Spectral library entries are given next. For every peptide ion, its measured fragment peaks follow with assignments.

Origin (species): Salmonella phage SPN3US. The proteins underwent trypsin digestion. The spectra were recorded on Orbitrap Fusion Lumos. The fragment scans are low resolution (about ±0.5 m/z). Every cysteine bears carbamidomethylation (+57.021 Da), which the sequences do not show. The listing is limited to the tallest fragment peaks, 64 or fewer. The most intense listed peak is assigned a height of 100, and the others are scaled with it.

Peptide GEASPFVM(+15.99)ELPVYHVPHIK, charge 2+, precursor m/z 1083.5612
110.14;20.78 "immonium H" | 129.17;13.96 "y1-H2O"
136.04;27.05 "immonium Y" | 147.16;18.31 "y1"
175.16;17.16 | 185.17;22.33
187.04;28.49 "b2" | 213.17;17.25
214.09;13.75 | 215.19;17.97
223.32;10.64 | 235.18;36.57
245.19;33.45 | 257.97;25.83
260.18;23.22 "y2" | 262.17;14.78
267.17;11.83 | 284.23;10.90
312.08;12.52 | 317.21;12.15 "a4"
327.19;11.36 "b4-H2O" | 329.15;30.27
332.11;13.77 | 341.29;13.39
344.09;26.12 | 348.24;12.32
355.20;10.98 | 359.33;14.37
361.16;10.98 | 383.17;11.92
426.21;10.63 | 431.06;16.09
470.33;12.65 | 491.19;11.05
494.33;100.00 "y4" | 512.04;13.16
525.52;11.55 | 527.42;13.42
544.20;14.09 | 567.92;10.74
571.13;12.92 | 589.32;13.46 "b6"
593.49;14.01 "y5" | 596.30;22.50
620.29;21.89 | 652.41;14.06
713.43;12.59 "y6-NH3" | 724.30;13.59
730.53;14.97 "y6" | 762.17;14.72
802.98;13.98 | 804.12;12.62
853.10;22.00 | 875.49;15.87 "y7-H2O"
893.54;16.31 "y7" | 900.69;12.32
911.56;14.82 "y15^2" | 962.67;13.24
977.09;33.81 | 985.54;12.45
1019.66;19.24 | 1051.55;15.21
1089.68;41.36 "y9" | 1414.87;13.48
Est. probability: 99%

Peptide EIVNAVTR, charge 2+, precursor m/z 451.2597
102.14;10.27 "a1" | 110.21;14.61
129.20;15.08 | 130.20;5.57
136.21;6.58 | 143.21;17.22
147.26;5.31 | 158.14;7.45 "y1-NH3"
169.30;8.09 | 170.24;5.35
171.16;10.20 | 175.25;36.77 "y1"
185.23;14.09 | 186.17;11.82
187.16;11.98 | 197.17;46.39
199.27;5.29 | 201.27;5.46
213.20;5.56 | 214.28;13.72
215.21;96.63 "a2" | 225.20;16.82 "b2-H2O"
229.12;6.11 | 243.16;23.22 "b2"
249.18;6.04 | 251.20;4.79
259.16;9.77 "y2-NH3" | 272.18;6.53
276.21;22.29 "y2" | 285.19;9.15
289.19;9.61 | 321.25;5.00
324.24;5.47 "b3-H2O" | 338.21;9.09
339.24;6.67 | 375.23;22.53 "y3"
393.26;5.43 | 402.30;13.31
411.29;4.92 | 423.21;5.53
428.66;7.63 | 429.31;5.55 "y4-NH3"
433.25;7.15 | 434.17;7.41
442.46;6.15 | 446.29;36.23 "y4"
473.30;7.25 | 509.22;5.33 "b5-H2O"
530.28;29.98 | 543.25;14.94 "y5-NH3"
560.26;86.57 "y5" | 561.27;5.83 "y5+i"
571.24;10.97 | 616.23;5.09
641.31;7.04 "y6-H2O" | 642.32;8.84 "y6-NH3"
659.35;100.00 "y6" | 660.30;7.50 "y6+i"
670.31;7.32 | 686.38;5.54
687.30;6.46 | 719.35;4.79
731.25;9.76 | 856.41;4.97
Est. probability: 99%

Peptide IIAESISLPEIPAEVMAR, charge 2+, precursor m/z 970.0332
120.08;6.11 | 129.03;7.31
173.22;6.13 | 175.08;20.46 "y1"
185.09;5.95 | 199.18;20.14 "a2"
201.06;15.26 | 214.18;7.54
227.18;20.95 "b2" | 270.10;13.71 "a3"
288.11;11.15 | 296.17;25.88
297.19;7.32 | 298.13;17.31 "b3"
312.23;6.02 | 314.20;13.20
340.21;6.91 | 355.21;6.61
367.27;8.97 | 383.17;23.74
384.25;7.48 | 397.12;6.51
401.14;10.91 | 409.21;18.93 "b4-H2O"
410.16;6.08 | 427.17;8.70 "b4"
428.28;5.66 | 468.28;14.17
469.27;6.19 | 476.19;7.83 "y4"
480.27;15.32 | 481.27;6.54
485.30;9.09 | 486.25;8.56
496.27;17.57 "b5-H2O" | 514.31;9.35 "b5"
541.35;7.04 | 542.23;6.04
565.26;8.42 | 566.29;6.05
583.25;8.28 | 585.26;30.74
586.38;48.63 | 609.31;7.23 "b6-H2O"
678.30;7.04 | 679.32;5.86
696.29;8.40 "b7-H2O" | 697.24;6.71
700.43;6.48 | 701.40;14.95
773.31;19.75 "y7" | 774.33;15.83
796.37;6.14 | 886.39;12.55 "y8"
887.46;10.64 | 926.40;12.14
952.48;7.62 | 953.41;10.23
1112.46;65.87 "y10" | 1113.46;100.00
1114.61;7.75 | 1226.56;9.81
1312.63;10.58 "y12" | 1313.53;19.49
Est. probability: 99%